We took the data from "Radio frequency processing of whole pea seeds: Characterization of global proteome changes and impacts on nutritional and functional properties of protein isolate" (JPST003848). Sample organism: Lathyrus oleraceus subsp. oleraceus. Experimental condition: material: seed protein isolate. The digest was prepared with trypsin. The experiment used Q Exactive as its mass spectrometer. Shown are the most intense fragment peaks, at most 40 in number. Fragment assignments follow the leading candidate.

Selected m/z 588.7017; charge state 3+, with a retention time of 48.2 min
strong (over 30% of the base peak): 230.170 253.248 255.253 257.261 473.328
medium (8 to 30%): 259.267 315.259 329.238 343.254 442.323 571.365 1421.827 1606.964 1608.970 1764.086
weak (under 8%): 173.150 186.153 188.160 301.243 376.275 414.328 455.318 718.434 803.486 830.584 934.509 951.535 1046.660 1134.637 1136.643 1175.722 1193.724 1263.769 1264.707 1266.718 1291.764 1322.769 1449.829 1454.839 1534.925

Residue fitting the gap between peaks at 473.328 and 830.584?
Gap 357.256: lysine (K) with a TMT 6/10/11-plex tag, residue mass 357.258.

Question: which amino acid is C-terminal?
K, lysine.

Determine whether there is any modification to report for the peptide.
Yes - a TMT 6/10/11-plex tag on the N-terminus, a TMT 6/10/11-plex tag on K7 and a TMT 6/10/11-plex tag on K9.

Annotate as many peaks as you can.
* 376.275 = y1 +K[+229.1629]
* 473.328 = y2 +P
* 830.584 = y3 +K[+229.1629]
* 1046.660 = y5 +SE
* 1193.724 = y6 +F
* 1322.769 = y7 +E
* 1421.827 = y8 +V
* 343.254 = b1 +[+229.1629]-I
* 442.323 = b2 +V
* 571.365 = b3 +E
* 718.434 = b4 +F
* 934.509 = b6 +SE
* 1291.764 = b7 +K[+229.1629]
* 455.318 = y2-H2O
* 1175.722 = y6-H2O
* 315.259 = a1
* 414.328 = a2
* 1263.769 = a7
* 1764.086 = prec
* 230.170 = intact tag

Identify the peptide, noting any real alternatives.
[+229.1629]-IVEFSEK[+229.1629]PK[+229.1629]
Match confidence: 0.99
Runners-up: none found

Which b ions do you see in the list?
b1, b2, b3, b4, b6 and b7.

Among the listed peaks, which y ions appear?
y1, y2, y3, y5, y6, y7 and y8.